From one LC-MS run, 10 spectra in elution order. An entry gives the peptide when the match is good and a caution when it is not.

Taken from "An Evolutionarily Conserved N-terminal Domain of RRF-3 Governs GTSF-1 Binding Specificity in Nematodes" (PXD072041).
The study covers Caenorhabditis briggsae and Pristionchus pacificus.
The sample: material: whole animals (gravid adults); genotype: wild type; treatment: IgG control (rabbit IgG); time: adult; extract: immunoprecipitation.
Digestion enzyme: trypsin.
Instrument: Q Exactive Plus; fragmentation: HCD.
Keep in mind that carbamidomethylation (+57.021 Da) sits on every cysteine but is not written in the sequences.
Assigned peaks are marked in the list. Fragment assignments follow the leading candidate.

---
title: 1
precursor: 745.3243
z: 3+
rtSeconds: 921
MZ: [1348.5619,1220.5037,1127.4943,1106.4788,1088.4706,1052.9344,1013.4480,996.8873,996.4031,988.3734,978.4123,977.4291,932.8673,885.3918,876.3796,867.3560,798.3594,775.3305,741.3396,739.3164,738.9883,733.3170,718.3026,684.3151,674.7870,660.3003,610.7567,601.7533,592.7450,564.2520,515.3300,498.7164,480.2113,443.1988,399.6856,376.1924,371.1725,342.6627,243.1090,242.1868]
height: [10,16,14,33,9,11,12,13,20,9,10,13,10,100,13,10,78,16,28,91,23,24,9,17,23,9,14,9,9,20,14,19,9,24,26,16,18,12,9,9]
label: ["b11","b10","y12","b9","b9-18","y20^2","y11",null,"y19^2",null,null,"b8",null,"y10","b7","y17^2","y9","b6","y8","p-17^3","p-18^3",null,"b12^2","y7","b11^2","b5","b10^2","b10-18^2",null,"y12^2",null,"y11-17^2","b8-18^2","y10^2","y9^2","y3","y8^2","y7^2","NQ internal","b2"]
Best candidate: KIEECDTTENQSGGGGGHSNR via the M+1 peak
ID confidence: very high, 99%
Also possible: none

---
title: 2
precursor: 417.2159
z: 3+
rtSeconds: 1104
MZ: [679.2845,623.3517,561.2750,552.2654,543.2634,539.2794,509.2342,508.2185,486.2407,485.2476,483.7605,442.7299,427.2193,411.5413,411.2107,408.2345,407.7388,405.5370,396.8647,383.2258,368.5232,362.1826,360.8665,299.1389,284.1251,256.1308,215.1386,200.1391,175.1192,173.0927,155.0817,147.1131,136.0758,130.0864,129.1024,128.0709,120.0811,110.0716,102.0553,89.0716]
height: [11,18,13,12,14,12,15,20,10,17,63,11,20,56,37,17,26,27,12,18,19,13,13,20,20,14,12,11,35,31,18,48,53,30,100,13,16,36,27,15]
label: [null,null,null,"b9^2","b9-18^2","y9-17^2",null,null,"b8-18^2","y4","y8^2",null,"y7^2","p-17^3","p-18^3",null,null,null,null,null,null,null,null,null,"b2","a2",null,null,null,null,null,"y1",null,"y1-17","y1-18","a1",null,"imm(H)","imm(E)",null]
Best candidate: (+26)-EQIRPDHSNK
ID confidence: very low, 35%
Also possible: something unlisted (moderate, 65%)

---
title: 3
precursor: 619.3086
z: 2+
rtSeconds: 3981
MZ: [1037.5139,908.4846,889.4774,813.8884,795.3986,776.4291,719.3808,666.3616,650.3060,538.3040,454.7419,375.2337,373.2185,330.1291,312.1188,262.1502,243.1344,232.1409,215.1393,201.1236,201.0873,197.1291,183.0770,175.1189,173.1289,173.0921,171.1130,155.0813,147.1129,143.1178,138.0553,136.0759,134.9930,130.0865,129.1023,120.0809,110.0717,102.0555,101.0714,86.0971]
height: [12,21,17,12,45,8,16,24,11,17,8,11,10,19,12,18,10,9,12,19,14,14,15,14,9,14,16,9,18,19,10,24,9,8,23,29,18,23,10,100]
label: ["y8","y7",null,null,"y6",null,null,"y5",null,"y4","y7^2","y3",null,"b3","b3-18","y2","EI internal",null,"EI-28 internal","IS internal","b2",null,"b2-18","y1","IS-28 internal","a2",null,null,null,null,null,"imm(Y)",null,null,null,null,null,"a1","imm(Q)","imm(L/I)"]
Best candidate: EAEIEQYISR
ID confidence: very high, 99%
Also possible: none

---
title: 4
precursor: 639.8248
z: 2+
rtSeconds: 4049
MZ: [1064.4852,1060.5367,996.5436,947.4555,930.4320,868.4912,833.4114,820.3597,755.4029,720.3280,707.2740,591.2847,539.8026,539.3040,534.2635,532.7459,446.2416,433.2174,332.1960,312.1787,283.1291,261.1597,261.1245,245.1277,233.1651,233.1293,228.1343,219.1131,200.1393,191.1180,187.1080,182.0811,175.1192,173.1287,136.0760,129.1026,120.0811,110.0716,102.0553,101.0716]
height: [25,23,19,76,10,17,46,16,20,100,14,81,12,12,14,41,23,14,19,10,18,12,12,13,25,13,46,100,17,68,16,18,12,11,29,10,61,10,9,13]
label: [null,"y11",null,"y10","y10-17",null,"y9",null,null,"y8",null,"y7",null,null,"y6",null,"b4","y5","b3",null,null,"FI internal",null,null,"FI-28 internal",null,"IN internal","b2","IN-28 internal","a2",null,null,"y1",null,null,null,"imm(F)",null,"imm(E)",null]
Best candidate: AFINLEGTGSGGR
ID confidence: very high, 99%
Also possible: none

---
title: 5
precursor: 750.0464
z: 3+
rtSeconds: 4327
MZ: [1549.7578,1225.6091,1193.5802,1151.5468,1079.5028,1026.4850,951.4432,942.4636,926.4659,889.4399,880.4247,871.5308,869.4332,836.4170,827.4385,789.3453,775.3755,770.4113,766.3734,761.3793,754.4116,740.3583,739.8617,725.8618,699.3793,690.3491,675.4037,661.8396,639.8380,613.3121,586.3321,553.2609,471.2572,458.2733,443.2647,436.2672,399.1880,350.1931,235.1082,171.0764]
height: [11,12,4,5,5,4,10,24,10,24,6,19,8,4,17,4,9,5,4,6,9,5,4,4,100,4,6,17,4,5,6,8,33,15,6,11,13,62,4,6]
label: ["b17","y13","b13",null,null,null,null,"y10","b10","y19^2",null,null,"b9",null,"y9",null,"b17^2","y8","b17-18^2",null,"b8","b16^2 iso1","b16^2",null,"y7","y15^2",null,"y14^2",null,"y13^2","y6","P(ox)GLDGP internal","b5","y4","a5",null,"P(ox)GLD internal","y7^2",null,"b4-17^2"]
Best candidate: GDKGLP(ox)GLDGPP(ox)GLDGAP(ox)GAP(ox)GLR
ID confidence: moderate, 70%
Also possible: something unlisted (very low, 30%)

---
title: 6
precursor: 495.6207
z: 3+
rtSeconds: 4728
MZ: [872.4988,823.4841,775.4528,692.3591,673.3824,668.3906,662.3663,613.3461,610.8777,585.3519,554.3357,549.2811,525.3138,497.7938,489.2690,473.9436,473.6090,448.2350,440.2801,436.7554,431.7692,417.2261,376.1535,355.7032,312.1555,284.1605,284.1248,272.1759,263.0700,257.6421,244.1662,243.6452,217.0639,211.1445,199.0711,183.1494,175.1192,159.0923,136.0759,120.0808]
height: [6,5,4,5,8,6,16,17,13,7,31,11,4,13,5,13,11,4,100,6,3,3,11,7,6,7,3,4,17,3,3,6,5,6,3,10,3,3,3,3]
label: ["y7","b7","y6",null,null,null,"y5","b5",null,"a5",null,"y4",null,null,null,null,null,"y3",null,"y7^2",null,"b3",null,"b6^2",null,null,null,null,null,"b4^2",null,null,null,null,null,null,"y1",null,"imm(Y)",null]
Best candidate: YRPPVPILTICR
ID confidence: very high, 99%
Also possible: none

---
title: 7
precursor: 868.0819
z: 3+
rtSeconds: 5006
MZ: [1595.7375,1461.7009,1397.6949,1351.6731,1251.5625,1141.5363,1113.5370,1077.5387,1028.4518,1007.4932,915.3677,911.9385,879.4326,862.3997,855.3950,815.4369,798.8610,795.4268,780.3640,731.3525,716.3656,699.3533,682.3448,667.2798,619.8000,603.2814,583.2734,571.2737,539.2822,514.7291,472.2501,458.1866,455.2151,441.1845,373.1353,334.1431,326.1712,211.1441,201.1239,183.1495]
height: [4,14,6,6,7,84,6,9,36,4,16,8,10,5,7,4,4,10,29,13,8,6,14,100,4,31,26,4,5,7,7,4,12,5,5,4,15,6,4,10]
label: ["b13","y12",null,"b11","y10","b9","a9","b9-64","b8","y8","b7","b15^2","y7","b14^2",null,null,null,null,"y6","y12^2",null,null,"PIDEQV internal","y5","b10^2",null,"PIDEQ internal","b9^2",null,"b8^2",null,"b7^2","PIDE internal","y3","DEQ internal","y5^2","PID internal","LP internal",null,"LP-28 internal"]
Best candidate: FRDM(ox)DYALLPIDEQVIPEM(diox)MK
ID confidence: low, 45%
Also possible: FRDM(ox)DYALLPIDEQVIPEMM(diox)K (low, 45%)
The fragments leave the site open.

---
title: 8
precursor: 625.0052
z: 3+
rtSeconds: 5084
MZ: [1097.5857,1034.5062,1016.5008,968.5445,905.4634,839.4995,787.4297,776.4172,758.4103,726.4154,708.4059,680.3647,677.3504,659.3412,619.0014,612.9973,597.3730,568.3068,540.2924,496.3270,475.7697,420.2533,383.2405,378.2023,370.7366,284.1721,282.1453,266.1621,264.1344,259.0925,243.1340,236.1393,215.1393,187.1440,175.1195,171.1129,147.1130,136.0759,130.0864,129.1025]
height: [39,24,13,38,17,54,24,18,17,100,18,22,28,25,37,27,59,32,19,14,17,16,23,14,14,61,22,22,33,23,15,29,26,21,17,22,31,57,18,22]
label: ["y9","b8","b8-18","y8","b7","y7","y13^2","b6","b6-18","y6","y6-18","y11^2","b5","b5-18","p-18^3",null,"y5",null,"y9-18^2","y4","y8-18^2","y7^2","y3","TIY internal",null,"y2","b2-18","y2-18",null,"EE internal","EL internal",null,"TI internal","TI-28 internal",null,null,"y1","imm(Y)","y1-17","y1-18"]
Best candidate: (ac)-EKTIYVEELETLVHK
ID confidence: moderate, 75%
Also possible: something unlisted (very low, 25%)

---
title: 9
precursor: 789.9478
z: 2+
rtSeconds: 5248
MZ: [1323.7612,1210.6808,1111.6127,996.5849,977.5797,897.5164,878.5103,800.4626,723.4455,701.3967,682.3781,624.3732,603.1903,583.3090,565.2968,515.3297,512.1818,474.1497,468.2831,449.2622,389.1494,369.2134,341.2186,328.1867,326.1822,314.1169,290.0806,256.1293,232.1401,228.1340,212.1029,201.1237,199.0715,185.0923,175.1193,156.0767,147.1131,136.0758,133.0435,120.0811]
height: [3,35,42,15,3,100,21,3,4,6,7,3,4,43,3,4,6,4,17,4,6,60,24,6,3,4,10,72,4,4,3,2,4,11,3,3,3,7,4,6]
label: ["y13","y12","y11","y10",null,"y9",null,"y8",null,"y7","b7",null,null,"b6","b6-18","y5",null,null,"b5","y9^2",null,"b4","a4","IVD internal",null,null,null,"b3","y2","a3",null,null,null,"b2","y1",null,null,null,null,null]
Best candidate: (+26)-TGAIVDVPVGEGLLGR
ID confidence: high, 90%
Also possible: none

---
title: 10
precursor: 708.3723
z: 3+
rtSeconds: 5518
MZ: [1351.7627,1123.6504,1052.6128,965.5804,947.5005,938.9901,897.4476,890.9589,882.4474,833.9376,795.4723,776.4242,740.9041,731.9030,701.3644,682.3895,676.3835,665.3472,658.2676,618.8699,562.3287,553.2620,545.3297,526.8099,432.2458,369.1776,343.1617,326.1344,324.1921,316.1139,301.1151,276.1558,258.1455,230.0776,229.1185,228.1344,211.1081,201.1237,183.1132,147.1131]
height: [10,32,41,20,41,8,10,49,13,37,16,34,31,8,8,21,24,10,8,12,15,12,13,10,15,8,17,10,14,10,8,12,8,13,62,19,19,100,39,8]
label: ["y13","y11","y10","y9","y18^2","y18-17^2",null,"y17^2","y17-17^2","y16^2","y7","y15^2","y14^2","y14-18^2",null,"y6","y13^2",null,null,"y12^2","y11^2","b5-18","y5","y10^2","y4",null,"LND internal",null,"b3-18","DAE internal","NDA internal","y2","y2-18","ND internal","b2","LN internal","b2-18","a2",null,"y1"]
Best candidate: EVLNDAEDLASGLLHLGVEK via the M+1 peak
ID confidence: very high, 99%
Also possible: none